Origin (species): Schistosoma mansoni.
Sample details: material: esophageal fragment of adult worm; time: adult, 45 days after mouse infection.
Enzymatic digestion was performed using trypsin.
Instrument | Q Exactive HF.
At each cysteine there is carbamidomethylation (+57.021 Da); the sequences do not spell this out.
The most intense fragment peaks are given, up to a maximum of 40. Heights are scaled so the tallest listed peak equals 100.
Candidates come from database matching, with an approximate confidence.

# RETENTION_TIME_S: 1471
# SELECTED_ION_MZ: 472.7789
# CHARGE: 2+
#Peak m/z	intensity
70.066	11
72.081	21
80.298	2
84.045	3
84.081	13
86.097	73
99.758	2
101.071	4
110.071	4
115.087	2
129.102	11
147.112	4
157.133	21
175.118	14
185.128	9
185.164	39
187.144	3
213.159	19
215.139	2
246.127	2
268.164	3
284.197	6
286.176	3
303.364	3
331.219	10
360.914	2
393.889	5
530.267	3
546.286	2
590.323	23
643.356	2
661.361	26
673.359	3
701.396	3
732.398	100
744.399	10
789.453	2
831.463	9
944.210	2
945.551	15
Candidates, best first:
  IVAAGGTVTR, 99%
Modifications: none
Elemental formula: C40H73N13O13
Bond coverage: 5 of 9
Species: Schistosoma mansoni
Precursor neutral mass: 943.543 Da
Order not shown by the fragments: G5-T9
Fragment matches:
175.118	y1
590.323	y6
661.361	y7
732.398	y8
831.463	y9
213.159	b2
284.197	b3
643.356	y7-H2O
185.164	a2
72.081	imm. V
86.097	imm. L/I